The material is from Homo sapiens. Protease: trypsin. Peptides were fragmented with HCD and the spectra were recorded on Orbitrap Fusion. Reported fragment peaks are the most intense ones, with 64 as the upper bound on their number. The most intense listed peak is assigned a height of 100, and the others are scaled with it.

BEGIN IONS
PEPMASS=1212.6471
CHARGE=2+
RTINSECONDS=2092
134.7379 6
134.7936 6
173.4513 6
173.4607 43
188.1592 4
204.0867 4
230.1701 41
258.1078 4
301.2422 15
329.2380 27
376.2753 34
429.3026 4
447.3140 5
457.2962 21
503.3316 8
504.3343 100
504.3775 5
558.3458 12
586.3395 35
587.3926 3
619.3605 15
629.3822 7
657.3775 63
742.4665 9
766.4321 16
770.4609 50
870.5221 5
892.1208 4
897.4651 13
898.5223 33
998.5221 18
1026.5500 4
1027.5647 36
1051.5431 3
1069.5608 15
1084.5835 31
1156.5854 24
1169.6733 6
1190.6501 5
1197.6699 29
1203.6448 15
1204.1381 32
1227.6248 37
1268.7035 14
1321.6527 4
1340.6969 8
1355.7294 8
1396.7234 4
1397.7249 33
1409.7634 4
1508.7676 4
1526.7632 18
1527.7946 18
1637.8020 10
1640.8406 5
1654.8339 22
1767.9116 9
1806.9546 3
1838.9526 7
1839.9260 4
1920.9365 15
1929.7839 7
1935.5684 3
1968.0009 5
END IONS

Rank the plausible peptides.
{"(tmt)-VQEAIQEGIASATMFDGAK(tmt)": 0.99}

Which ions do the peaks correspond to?
376.28: y1, 447.31: y2, 504.33: y3, 619.36: y4, 766.43: y5, 897.47: y6, 998.52: y7, 1069.56: y8, 1156.59: y9, 1227.62: y10, 1340.70: y11, 1397.72: y12, 1526.76: y13, 1654.83: y14, 1767.91: y15, 1838.95: y16, 1968.00: y17, 329.24: b1, 457.30: b2, 586.34: b3, 657.38: b4, 770.46: b5, 898.52: b6, 1027.56: b7, 1084.58: b8, 1197.67: b9, 1268.70: b10, 1355.73: b11, 1920.94: b16, 1051.54: y8-H2O, 1508.77: y13-H2O, 1637.80: y14-NH3, 1409.76: b12-NH3, 1640.84: b14-H2O, 301.24: a1, 429.30: a2, 558.35: a3, 629.38: a4, 742.47: a5, 870.52: a6, 1169.67: a9, 1203.64: parent-H2O++, 1204.14: parent-NH3++, 258.11: int(QE), 230.17: tag ion

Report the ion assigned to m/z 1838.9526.
m/z 1838.9526 is due to y16, that is, the last 16 residues (AIQEGIASATMFDGAK), charge 1+.